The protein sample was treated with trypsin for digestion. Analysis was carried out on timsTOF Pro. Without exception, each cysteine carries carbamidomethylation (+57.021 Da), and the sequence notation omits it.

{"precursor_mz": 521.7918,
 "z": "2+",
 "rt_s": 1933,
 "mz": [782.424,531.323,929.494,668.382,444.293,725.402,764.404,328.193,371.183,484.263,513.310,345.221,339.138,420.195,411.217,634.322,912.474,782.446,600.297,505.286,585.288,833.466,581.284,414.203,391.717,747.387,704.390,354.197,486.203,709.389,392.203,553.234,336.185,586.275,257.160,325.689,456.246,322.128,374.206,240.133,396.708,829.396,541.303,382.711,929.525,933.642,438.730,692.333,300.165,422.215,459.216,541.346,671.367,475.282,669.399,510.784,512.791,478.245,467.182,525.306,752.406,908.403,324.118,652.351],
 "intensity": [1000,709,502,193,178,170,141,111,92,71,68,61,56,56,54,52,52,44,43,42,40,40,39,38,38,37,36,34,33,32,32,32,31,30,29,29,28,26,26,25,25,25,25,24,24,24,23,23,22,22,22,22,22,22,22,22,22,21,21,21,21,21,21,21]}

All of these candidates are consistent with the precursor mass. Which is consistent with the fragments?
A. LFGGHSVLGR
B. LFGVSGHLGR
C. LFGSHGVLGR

Option: A; peptide: LFGGHSVLGR. Ion matches (b and y): 8 for A, 5 for B and 6 for C.

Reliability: near certain
Peak labels:
| m/z | ion |
|---|---|
| 257.160 | y5-H2O++ |
| 300.165 | b3-H2O |
| 325.689 | y6-H2O++ |
| 328.193 | y3-NH3 |
| 339.138 | int GGHS |
| 345.221 | y3 |
| 354.197 | y7-H2O++ |
| 382.711 | y8-H2O++ |
| 391.717 | y8++ |
| 444.293 | y4 |
| 456.246 | y9-H2O++ |
| 512.791 | precursor-H2O++ |
| 513.310 | y5-H2O |
| 531.323 | y5 |
| 581.284 | b6-H2O |
| 668.382 | y6 |
| 725.402 | y7 |
| 764.404 | y8-H2O |
| 782.424 | y8 |
| 912.474 | y9-NH3 |
| 929.494 | y9 |